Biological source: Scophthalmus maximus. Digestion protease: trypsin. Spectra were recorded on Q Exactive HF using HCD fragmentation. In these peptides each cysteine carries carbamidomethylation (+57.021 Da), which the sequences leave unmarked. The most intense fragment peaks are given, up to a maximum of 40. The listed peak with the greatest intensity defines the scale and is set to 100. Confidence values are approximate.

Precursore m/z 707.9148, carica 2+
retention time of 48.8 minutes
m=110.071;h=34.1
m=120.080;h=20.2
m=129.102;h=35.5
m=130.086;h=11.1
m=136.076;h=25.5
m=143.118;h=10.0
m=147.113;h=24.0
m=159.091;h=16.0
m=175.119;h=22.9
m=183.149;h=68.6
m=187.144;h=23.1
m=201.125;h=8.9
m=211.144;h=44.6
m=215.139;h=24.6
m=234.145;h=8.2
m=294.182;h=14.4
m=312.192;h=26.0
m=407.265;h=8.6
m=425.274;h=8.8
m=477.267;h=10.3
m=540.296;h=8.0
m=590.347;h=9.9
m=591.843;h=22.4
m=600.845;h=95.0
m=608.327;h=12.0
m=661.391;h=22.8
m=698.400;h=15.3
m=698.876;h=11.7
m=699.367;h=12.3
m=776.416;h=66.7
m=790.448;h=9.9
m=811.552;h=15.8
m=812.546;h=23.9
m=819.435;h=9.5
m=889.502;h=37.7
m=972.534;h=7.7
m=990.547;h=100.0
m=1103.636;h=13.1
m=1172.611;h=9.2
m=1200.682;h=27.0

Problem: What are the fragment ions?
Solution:
  147.113 y1 +K
  234.145 y2 +S
  477.267 y5 +TAA
  590.347 y6 +I
  661.391 y7 +A
  776.416 y8 +N[Deamidated]
  889.502 y9 +L
  990.547 y10 +T
  1103.636 y11 +I
  1200.682 y12 +P
  600.845 y12^2+
  215.139 b2 +LT
  312.192 b3 +P
  425.274 b4 +I
  129.102 y1-H2O
  130.086 y1-NH3
  972.534 y10-H2O
  591.843 y12-H2O^2+
  294.182 b3-H2O
  407.265 b4-H2O
  187.144 a2
  183.149 internal-PI-CO
  211.144 internal-PI

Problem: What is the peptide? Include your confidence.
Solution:
1) LTPITLN[Deamidated]AITAASK - very high